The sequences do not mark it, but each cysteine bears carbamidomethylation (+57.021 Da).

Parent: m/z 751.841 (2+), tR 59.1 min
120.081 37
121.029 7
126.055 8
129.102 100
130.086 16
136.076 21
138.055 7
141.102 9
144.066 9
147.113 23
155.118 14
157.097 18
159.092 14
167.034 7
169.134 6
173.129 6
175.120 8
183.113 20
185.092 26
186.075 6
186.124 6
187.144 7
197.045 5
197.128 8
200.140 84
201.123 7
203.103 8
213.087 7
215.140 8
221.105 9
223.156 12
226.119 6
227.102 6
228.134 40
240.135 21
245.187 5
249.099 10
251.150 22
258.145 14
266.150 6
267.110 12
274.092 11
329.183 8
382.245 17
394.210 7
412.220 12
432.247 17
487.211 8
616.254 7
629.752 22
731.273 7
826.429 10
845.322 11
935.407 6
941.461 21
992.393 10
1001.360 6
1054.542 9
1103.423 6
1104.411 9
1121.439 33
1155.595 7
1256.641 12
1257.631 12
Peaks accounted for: 120.081 = immonium F, 240.135 = b2-H2O, 245.187 = y2, 258.145 = b2, 382.245 = y3, 487.211 = b4, 616.254 = b5, 629.752 = b10 2+, 731.273 = b6, 845.322 = b7, 992.393 = b8, 1103.423 = b9-H2O, 1104.411 = b9-NH3, 1121.439 = b9
Suggested sequence: KENDEDNFEHLI
Reliability: 99%
Calculated mass: 1501.6685 Da | Explained intensity: 22% | Cleavages seen: 8 of 11 | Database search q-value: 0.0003 | From protein: Membrane protein, putative (TDE_0336, Q73QV7) | Location: 361-372

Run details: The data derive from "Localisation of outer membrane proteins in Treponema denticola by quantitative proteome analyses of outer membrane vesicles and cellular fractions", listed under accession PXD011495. The sample was sourced from Treponema denticola ATCC 35405. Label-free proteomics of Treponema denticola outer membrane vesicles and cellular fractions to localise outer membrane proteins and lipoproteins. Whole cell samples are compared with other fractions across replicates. The sample: strain: ATCC 35405. Peptides were generated by digestion with trypsin. Data were collected with HCD fragmentation on Q Exactive.